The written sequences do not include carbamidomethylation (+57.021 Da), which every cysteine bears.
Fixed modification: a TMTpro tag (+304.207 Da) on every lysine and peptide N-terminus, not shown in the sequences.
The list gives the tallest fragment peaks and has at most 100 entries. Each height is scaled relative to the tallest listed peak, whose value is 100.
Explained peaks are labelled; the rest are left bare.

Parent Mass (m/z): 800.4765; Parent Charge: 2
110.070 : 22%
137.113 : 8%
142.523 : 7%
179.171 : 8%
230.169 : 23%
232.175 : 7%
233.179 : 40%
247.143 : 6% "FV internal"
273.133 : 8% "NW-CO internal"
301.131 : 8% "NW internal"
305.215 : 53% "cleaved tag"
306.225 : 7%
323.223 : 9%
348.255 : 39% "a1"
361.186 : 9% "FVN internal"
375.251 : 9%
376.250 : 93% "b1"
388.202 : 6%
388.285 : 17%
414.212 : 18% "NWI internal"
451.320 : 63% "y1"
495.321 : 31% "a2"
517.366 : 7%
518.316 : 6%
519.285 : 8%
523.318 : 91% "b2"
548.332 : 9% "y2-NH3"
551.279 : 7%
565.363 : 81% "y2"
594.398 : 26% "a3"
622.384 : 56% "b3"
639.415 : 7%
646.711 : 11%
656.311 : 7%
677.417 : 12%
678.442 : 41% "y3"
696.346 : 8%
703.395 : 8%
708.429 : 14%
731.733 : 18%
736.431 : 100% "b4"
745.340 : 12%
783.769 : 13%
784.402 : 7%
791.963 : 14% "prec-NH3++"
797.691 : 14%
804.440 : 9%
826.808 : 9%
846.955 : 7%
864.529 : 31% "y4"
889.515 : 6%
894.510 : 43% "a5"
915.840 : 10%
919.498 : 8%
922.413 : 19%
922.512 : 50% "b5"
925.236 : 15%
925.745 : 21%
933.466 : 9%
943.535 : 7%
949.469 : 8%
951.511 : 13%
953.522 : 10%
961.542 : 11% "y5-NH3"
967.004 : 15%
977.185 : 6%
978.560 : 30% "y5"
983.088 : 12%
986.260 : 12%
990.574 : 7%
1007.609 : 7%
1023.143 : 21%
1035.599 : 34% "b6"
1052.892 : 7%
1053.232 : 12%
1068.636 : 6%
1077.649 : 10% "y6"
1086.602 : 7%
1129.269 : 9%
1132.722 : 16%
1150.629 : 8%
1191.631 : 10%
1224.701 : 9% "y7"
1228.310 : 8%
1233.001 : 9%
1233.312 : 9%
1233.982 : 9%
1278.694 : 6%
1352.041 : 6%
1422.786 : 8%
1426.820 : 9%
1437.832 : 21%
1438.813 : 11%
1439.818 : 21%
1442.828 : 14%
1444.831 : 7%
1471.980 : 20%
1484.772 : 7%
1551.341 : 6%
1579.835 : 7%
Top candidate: AFVNWINK
Match confidence: 99%
Modified residues: only the fixed ones; Elemental formula: C64[13C]14H120N14[15N]4O17; Monoisotopic mass: 1598.9430 Da; Matched intensity: 54%; Cleavages seen: 7 of 7; Measured neutral mass: 1598.938 Da; Specificity: one end was not made by the enzyme

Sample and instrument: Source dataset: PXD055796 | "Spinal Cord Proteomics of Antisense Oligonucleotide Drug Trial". The sample comes from Homo sapiens. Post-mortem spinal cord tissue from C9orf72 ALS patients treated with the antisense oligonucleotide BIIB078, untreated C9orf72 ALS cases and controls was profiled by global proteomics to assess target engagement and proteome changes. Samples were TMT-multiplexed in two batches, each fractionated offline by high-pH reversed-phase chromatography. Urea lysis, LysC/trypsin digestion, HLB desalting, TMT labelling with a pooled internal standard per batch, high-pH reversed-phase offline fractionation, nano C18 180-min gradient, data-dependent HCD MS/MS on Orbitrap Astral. Recorded for this sample: run type: fraction series; material: spinal cord tissue; extract: high-pH reversed-phase peptide fraction; fraction: 43. Proteins were proteolysed with trypsin. Mass spectrometer: Orbitrap Astral. Fragmentation method: HCD.